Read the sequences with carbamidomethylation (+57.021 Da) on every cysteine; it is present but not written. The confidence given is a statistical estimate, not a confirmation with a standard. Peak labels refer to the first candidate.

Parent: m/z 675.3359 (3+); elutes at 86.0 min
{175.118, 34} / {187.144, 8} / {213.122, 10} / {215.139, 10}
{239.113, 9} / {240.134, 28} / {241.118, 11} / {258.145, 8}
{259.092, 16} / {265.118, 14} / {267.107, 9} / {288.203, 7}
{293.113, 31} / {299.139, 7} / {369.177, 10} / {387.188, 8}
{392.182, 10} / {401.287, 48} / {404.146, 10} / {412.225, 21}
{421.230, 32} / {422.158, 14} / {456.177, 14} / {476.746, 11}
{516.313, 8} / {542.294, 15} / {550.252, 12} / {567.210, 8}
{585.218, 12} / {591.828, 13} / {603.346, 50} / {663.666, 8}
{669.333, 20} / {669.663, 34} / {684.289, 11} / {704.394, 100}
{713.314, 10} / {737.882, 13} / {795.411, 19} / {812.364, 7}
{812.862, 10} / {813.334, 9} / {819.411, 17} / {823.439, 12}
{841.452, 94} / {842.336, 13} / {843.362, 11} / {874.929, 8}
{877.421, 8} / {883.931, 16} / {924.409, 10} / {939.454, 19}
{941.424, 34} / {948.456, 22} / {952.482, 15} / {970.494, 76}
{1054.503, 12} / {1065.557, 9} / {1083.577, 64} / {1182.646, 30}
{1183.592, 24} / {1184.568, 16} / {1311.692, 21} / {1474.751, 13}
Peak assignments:
175.118  y1 +R
288.203  y2 +L
401.287  y3 +I
516.313  y4 +D
603.346  y5 +S
704.394  y6 +T
841.452  y7 +H
421.230  y7²⁺
970.494  y8 +E
1083.577  y9 +L
542.294  y9²⁺
1182.646  y10 +V
591.828  y10²⁺
1311.692  y11 +E
1474.751  y12 +Y
737.882  y12²⁺
819.411  y13²⁺ +Y
883.931  y14²⁺ +E
948.456  y15²⁺ +E
258.145  b2 +KE
387.188  b3 +E
550.252  b4 +Y
713.314  b5 +Y
941.424  b7 +EV
1054.503  b8 +L
812.364  b13²⁺
823.439  y7-H2O
412.225  y7-H2O²⁺
952.482  y8-H2O
476.746  y8-H2O²⁺
874.929  y14-H2O²⁺
939.454  y15-H2O²⁺
240.134  b2-H2O
241.118  b2-NH3
369.177  b3-H2O
669.333  parent-H2O³⁺
669.663  parent-NH3³⁺
239.113  internal HT
259.092  internal EE
265.118  internal EY-CO
267.107  internal EH
293.113  internal EY
392.182  internal YEV
404.146  internal EEY-H2O
422.158  internal EEY
456.177  internal EYY
585.218  internal EEYY
812.862  b13²⁺+i
Plausible peptides:
#1 KEEYYEVLEHTSDILR (confidence 0.99)
Molecular formula: C90H138N22O31 | Mass error: -2.0 ppm | Matched intensity: 86% | Backbone bonds with an ion: 15 of 15 | Source protein: Aryl-hydrocarbon-interacting protein-like 1 (AIPL1, Q9NZN9) | Protein positions: 243-258 | Organism: Homo sapiens

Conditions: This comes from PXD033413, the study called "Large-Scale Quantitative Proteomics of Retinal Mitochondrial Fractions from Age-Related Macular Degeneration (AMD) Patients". The material is from Homo sapiens. Recorded for this sample: material: retinal pigment epithelium, organelle-enriched fraction; clinical group: early AMD (Minnesota Grading System stage 2). Enzymatic digestion was performed using trypsin. MS instrument: Orbitrap Fusion Lumos.